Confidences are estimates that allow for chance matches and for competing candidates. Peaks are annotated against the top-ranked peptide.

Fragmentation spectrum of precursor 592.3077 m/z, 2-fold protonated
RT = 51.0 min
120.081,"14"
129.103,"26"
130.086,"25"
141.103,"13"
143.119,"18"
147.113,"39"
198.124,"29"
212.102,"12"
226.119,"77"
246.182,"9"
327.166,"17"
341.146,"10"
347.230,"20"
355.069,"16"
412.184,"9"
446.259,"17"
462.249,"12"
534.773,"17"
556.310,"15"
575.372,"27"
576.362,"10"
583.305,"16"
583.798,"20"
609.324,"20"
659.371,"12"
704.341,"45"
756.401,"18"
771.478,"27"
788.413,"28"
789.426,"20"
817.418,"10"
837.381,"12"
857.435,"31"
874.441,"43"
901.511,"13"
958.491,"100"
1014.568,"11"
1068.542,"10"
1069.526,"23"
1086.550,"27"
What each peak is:
147.11	y1 +K
246.18	y2 +V
347.23	y3 +T
609.32	y5 +FD
756.40	y6 +F
857.44	y7 +T
958.49	y8 +T
1086.55	y9 +Q
226.12	b2 +PQ
327.17	b3 +T
837.38	b7
129.10	y1-H2O
130.09	y1-NH3
1068.54	y9-H2O
1069.53	y9-NH3
534.77	y9-H2O 2+
704.34	b6-H2O
198.12	a2
583.31	p-H2O 2+
583.80	p-NH3 2+
120.08	imm. F
Peptide call: PQTTFFDTVK
Confidence: 0.90
Not ruled out: nothing close
Modified residues: none
Precursor mass error: +7.4 ppm
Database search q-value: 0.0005
Taxon: Aspergillus oryzae
Observed mass: 1182.601 Da

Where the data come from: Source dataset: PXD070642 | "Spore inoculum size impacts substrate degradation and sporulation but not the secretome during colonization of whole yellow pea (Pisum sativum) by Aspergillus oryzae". The study's record names Lathyrus oleraceus and Aspergillus oryzae RIB40. Experimental condition: material: aqueous extract of colonized pea; time: 7 days; medium: whole yellow pea (solid-state fermentation). The peptides come from proteins digested with trypsin. Measurements were performed with Orbitrap Exploris 480 as the instrument.